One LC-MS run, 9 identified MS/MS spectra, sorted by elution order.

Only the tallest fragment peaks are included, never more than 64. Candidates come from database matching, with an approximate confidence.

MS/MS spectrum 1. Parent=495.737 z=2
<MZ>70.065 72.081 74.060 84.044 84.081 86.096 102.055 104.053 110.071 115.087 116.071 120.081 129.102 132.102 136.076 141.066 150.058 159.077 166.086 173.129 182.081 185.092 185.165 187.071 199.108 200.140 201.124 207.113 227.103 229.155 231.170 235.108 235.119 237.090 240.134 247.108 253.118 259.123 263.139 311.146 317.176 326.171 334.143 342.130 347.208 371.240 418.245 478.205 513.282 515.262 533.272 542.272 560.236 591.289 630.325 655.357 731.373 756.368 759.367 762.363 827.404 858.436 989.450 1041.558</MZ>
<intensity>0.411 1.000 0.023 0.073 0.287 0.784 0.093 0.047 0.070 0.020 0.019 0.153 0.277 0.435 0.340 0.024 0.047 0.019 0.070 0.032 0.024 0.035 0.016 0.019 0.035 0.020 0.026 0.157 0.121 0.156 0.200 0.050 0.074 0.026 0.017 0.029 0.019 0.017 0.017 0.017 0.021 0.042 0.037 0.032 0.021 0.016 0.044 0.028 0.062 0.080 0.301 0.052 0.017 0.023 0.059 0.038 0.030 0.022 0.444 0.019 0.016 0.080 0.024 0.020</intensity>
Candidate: YADQPHIF [0.90]
Fragment annotation: 86.096 (imm L/I), 70.065 (imm P), 136.076 (imm Y), 207.113 (a2), 120.081 (imm F), 84.044 (imm Q-NH3), 110.071 (imm H), 166.086 (y1), 513.282 (y4), 235.108 (b2), 478.205 (int(DQPH)), 756.368 (y6), 827.404 (y7)
Likely interfering peptide: KAFADPEVL (2+, m/z 495.27): 132.102 (y1), 200.140 (b2), 231.170 (y2), 347.208 (b3), 418.245 (b4), 533.272 (b5), 630.325 (b6), 759.367 (b7), 858.436 (b8)

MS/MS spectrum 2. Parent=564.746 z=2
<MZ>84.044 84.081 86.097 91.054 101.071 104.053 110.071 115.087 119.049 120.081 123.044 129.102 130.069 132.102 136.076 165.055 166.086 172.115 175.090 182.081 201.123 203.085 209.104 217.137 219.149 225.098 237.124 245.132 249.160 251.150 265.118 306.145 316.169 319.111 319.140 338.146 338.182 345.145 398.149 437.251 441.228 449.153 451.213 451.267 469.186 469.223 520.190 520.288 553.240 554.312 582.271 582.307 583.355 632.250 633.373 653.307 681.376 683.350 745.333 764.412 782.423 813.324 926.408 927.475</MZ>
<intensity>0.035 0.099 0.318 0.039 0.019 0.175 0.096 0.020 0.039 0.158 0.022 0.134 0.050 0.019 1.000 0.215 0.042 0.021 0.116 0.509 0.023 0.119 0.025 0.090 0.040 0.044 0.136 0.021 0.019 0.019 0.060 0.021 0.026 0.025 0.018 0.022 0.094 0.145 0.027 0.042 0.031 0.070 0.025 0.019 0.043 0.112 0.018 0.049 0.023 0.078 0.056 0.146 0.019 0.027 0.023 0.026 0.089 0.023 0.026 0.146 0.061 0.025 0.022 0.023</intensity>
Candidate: MAIMEHAYY [0.99]
Fragment annotation: 136.076 (imm Y), 182.081 (y1), 86.097 (imm L/I), 104.053 (imm M), 345.145 (y2), 203.085 (b2), 175.090 (a2), 110.071 (imm H), 469.186 (int(MEHA)), 84.044 (imm E-H2O), 398.149 (int(MEH)), 316.169 (b3), 813.324 (y6), 209.104 (int(HA)), 553.240 (y4), 338.146 (int(EHA)), 926.408 (y7)
Likely interfering peptide: MISHIVTYY (2+, m/z 563.78): 245.132 (b2), 469.223 (b4), 582.307 (b5), 681.376 (b6), 782.423 (b7)

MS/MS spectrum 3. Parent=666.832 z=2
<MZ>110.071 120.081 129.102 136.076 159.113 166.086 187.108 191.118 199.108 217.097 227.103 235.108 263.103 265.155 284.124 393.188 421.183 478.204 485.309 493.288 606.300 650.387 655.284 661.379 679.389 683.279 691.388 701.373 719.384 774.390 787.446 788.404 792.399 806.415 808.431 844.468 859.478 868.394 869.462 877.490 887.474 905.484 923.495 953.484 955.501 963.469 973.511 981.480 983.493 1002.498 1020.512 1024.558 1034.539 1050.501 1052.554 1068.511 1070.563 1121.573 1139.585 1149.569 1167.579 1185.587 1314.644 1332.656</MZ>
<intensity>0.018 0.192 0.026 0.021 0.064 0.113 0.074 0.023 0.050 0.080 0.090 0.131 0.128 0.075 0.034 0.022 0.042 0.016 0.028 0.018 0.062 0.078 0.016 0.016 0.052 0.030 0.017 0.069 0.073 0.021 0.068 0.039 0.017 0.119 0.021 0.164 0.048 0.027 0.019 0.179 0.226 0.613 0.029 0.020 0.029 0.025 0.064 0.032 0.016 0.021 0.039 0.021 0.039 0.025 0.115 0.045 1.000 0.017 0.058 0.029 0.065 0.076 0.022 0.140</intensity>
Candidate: FDPEGHGKISVF [0.99]
Fragment annotation: 1070.563 (y10), 120.081 (imm F), 844.468 (y8), 1332.656 (p), 235.108 (a2), 263.103 (b2), 1052.554 (y10-H2O), 166.086 (y1), 227.103 (int(PE)), 650.387 (y6), 1185.587 (y11), 265.155 (y2), 187.108 (int(SV)), 787.446 (y7), 1167.579 (b11), 159.113 (int(SV-CO)), 973.511 (y9), 606.300 (int(PEGHGK)), 1139.585 (a11), 199.108 (int(PE-CO)), 1068.511 (b10), 421.183 (int(PEGH)), 284.124 (int(PEG)), 981.480 (b9), 683.279 (b6), 1149.569 (b11-H2O), 955.501 (y9-H2O), 868.394 (b8), 1050.501 (b10-H2O), 963.469 (b9-H2O), 953.484 (a9), 110.071 (imm H), 478.204 (int(PEGHG)), 655.284 (a6)

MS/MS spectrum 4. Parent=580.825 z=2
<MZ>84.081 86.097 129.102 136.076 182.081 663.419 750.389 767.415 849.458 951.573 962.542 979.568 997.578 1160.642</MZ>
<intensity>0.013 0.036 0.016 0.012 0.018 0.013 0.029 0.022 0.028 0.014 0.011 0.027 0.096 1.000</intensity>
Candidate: (-17.03)-QTRELRVLY [0.90]
Fragment annotation: 1160.642 (p), 86.097 (imm L/I), 750.389 (b6-NH3), 849.458 (b7-NH3), 979.568 (b8), 767.415 (b6), 182.081 (y1), 951.573 (a8), 663.419 (y5), 136.076 (imm Y), 962.542 (b8-NH3)

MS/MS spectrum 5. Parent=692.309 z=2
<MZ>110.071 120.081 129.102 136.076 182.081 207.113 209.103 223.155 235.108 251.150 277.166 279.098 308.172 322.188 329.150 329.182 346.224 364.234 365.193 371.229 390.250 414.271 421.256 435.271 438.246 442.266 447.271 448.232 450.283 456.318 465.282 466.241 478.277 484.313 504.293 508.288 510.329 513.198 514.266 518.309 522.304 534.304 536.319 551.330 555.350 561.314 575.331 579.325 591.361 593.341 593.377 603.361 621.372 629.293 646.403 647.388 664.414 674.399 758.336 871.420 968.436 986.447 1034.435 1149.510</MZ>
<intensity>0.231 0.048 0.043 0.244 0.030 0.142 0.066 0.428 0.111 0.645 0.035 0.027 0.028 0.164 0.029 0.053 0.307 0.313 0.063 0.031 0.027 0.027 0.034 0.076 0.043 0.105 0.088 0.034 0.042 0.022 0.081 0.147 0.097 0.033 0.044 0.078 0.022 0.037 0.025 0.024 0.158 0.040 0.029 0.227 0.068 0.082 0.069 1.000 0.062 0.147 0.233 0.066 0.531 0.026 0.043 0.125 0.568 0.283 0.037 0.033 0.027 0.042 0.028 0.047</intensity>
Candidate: YAYDIEDGKFY [0.90]
Fragment annotation: 136.076 (imm Y), 207.113 (a2), 235.108 (b2), 120.081 (imm F), 1149.510 (y9), 986.447 (y8), 513.198 (b4), 758.336 (y6), 871.420 (y7), 182.081 (y1), 329.150 (y2), 968.436 (y8-H2O), 629.293 (y5), 514.266 (y4)

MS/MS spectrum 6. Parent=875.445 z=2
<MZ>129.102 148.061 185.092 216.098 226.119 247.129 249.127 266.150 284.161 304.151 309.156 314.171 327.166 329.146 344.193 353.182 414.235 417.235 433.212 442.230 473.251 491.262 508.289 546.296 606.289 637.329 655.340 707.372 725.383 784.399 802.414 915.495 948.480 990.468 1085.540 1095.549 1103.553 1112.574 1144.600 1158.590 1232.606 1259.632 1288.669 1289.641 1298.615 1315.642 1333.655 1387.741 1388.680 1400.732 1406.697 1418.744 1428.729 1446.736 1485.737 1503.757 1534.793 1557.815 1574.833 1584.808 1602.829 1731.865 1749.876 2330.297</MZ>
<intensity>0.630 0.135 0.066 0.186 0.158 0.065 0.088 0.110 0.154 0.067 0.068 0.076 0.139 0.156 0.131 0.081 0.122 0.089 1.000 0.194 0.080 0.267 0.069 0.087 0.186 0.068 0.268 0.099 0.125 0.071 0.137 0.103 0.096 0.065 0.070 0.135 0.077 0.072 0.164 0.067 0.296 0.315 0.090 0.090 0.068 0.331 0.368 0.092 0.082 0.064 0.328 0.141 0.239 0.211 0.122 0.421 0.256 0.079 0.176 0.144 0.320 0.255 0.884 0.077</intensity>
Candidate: TNKFDTQLFHTIGVE [0.99]
Fragment annotation: 1749.876 (p), 1503.757 (b13), 1333.655 (b11), 1315.642 (b11-H2O), 1406.697 (y12), 1602.829 (b14), 1259.632 (y11), 1232.606 (b10), 655.340 (y6), 491.262 (b4), 1534.793 (y13), 1428.729 (b12-H2O), 1446.736 (b12), 216.098 (b2), 606.289 (b5), 1574.833 (a14), 1144.600 (y10), 1584.808 (b14-H2O), 1418.744 (a12), 327.166 (b3-NH3), 802.414 (y7), 1095.549 (b9), 148.061 (y1), 344.193 (b3), 1485.737 (b13-H2O), 915.495 (y8), 948.480 (b8), 417.235 (y4), 1388.680 (y12-H2O), 473.251 (b4-H2O), 784.399 (y7-H2O), 637.329 (y6-H2O), 304.151 (y3), 247.129 (y2)

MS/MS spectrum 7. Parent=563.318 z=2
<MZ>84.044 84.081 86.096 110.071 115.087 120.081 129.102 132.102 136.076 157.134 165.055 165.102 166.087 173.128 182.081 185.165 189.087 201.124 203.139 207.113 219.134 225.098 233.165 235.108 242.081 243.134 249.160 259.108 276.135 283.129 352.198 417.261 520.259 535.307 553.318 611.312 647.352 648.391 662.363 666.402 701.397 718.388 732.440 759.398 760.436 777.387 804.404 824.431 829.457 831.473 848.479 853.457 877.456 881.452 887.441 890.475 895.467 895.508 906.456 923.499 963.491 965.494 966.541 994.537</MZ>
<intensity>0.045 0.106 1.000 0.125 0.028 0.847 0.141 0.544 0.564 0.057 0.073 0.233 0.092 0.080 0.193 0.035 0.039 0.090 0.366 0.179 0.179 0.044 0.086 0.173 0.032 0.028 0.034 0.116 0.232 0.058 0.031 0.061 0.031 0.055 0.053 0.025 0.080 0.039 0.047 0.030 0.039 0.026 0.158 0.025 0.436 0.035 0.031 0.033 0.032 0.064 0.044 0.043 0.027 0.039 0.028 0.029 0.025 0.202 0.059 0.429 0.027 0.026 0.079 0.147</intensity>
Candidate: VIRDYLYAL [0.98]
Fragment annotation: 86.096 (imm L/I), 136.076 (imm Y), 132.102 (y1), 760.436 (b6), 923.499 (b7), 203.139 (y2), 895.508 (a7), 207.113 (int(YA-CO)), 235.108 (int(YA)), 732.440 (a6), 994.537 (b8), 647.352 (b5), 966.541 (a8), 185.165 (a2), 895.467 (y7-H2O)

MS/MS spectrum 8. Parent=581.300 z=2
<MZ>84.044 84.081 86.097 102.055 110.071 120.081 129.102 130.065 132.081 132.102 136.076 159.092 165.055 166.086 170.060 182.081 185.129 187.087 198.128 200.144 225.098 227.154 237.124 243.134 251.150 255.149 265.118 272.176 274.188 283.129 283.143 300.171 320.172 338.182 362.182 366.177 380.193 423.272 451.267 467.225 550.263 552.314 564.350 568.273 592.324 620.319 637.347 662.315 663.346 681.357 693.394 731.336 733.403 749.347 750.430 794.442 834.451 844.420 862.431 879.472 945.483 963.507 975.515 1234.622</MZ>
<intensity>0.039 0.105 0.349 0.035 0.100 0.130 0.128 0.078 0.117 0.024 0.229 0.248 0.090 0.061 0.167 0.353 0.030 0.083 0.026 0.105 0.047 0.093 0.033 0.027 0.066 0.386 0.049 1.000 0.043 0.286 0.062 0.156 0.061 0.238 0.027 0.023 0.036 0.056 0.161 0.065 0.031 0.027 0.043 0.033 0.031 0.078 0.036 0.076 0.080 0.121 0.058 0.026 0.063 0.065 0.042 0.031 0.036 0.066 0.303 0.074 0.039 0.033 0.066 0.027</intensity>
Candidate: WILSHLETY [0.99]
Fragment annotation: 272.176 (a2), 182.081 (y1), 86.097 (imm L/I), 862.431 (y7), 283.129 (y2), 159.092 (imm W), 338.182 (int(LSH)), 136.076 (imm Y), 451.267 (int(ILSH)), 300.171 (b2), 110.071 (imm H), 662.315 (y5), 879.472 (b7), 844.420 (y7-H2O), 251.150 (int(HL)), 975.515 (y8), 749.347 (y6), 467.225 (int(SHLE)), 320.172 (int(LSH-H2O)), 265.118 (y2-H2O), 225.098 (int(SH)), 750.430 (b6), 84.044 (imm E-H2O), 637.347 (b5), 380.193 (int(HLE)), 102.055 (imm E), 362.182 (int(HLE-H2O)), 243.134 (int(LE)), 731.336 (y6-H2O)

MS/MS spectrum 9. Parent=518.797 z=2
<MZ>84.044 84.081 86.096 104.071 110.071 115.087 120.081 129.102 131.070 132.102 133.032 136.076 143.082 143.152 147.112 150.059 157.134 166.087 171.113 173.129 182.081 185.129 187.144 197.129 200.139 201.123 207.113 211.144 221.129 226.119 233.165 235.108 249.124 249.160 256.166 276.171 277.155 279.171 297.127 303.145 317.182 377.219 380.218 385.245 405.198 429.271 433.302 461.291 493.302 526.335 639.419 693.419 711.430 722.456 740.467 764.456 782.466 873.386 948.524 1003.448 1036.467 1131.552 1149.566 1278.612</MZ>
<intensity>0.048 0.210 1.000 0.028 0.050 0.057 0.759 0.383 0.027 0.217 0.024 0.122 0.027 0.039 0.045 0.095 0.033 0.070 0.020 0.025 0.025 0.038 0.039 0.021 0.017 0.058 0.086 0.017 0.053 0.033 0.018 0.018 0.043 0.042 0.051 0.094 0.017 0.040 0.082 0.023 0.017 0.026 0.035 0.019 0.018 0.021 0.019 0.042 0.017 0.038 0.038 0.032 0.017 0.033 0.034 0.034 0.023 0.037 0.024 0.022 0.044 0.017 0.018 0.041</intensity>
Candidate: KQVGLITFM [0.95]
Fragment annotation: 86.096 (imm L/I), 120.081 (imm F), 84.081 (imm K-NH3), 150.059 (y1), 297.127 (y2), 221.129 (int(TF-CO)), 84.044 (imm Q-NH3), 249.124 (int(TF)), 526.335 (b5), 639.419 (b6), 740.467 (b7), 722.456 (b7-H2O), 171.113 (int(GL)), 385.245 (int(GLIT))

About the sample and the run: Species in the dataset: Homo sapiens and Human immunodeficiency virus 1. The study examines how HLA-C*12:02-restricted CD8+ T cells select an HIV-1 Pol escape mutant (PolV472A) and how KIR2DL2+ NK cells recognise cells infected with it. HLA class I immunopeptidomes were profiled from CD4.221-C*12:02 cells infected with wild-type NL4-3 or the PolV472A mutant virus, each sample split into odd and even HPLC fraction pools. Recorded for this sample: strain: CD4.221-C*12:02; material: B lymphoblastoid cells; treatment: HIV-1 NL4-3 PolV472A infection; genotype: virus Pol V472A mutant; time: 3 days post infection; extract: HLA class I peptides (W6/32 immunoprecipitation); fraction: even fraction pool. No protease was used to prepare these peptides. Note that the instrument was Q Exactive HF.